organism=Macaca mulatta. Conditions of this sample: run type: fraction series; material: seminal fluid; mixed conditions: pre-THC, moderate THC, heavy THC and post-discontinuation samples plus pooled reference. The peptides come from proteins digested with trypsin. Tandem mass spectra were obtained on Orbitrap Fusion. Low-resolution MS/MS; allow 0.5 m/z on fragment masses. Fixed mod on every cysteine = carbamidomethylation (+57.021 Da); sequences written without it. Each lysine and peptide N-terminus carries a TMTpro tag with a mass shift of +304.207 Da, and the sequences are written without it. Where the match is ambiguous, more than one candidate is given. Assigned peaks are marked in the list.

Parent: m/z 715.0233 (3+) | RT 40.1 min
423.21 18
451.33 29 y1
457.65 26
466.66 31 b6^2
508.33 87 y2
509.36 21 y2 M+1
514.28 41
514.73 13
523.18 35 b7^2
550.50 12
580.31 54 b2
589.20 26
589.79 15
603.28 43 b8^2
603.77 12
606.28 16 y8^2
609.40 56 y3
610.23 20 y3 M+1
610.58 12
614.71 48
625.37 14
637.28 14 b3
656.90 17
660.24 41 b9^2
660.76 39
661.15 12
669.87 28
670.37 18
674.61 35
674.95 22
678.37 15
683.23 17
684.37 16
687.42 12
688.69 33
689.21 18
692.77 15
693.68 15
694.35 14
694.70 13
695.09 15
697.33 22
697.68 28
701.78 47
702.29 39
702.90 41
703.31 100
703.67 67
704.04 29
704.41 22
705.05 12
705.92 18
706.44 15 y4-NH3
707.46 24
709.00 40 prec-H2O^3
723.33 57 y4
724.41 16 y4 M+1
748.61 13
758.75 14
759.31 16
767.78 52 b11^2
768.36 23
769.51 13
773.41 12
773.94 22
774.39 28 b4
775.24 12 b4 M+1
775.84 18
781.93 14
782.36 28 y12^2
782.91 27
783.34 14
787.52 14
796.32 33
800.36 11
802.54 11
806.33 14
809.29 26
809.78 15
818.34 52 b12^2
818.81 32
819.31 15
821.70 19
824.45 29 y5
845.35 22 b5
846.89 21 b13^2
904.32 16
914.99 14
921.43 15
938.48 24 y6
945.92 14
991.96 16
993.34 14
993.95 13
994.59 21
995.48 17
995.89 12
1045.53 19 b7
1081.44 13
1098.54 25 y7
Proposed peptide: CN(deam)GHASLCNTNTGK, probability 98%
Modifications: deamidation on N2
Precursor mass error: +1.7 ppm
Matched intensity: 36%
Measured neutral mass: 2142.048 Da
Order not fixed by the main ion series: C1-N2